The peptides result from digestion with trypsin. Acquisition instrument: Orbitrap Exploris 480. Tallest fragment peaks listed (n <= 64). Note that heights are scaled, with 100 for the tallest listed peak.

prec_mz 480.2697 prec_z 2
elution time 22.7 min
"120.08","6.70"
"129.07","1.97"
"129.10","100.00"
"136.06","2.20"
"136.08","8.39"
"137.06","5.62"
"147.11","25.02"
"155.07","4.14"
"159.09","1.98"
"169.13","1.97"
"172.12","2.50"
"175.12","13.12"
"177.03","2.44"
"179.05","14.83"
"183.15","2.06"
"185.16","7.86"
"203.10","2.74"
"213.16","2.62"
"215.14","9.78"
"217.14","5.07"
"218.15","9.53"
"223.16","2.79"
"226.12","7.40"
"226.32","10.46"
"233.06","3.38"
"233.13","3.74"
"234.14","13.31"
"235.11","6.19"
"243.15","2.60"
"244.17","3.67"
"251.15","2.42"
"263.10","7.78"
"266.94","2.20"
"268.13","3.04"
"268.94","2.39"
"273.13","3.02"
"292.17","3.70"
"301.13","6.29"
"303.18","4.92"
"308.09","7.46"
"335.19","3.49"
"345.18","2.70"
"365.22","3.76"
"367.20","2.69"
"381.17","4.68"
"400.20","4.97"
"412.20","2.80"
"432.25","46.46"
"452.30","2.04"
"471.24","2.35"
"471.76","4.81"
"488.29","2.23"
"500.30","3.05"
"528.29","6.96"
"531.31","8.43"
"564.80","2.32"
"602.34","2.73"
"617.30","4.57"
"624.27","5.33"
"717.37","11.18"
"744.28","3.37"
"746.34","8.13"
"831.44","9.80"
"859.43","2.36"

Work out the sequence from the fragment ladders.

The precursor has m/z 480.2697 and charge 2+, which gives a neutral mass of 958.525 Da.

y-ion ladder, read starting at the C-terminus, from H2O plus a proton (19.018):
y1 147.11: +128.09 = K
y2 234.14: +87.03 = S
y3 335.19: +101.05 = T
y4 432.25: +97.06 = P
y5 531.31: +99.06 = V
y7 831.44: +300.13 = a gap that may be H + Y, or N + W (this step gives no order)
Whole peptide (MH+) minus the last y ion: 128.09 = K

Stepping through the b ions from the N-terminus, beginning from a proton (1.007):
b2 243.15: +242.14 = a gap that may be E + L/I, or K + N (this step gives no order)
b4 528.29: +285.14 = a gap that may be E + R, or V + W (this step gives no order)

b 243.15 plus y 831.44 differs from the neutral mass plus two protons by 114.05 = N
b 243.15 plus y 531.31 differs from the neutral mass plus two protons by 186.08 = W

KNWVPTSK matches; calculated mass 958.524 Da.

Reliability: confident
Ions assigned: 147.11 [y1], 234.14 [y2], 335.19 [y3], 432.25 [y4], 531.31 [y5], 831.44 [y7], 243.15 [b2], 528.29 [b4], 129.10 [y1-H2O], 226.12 [b2-NH3], 412.20 [b3-NH3], 500.30 [a4], 471.76 [prec-NH3(2+)], 400.20 [int(NWV)], 159.09 [W immonium]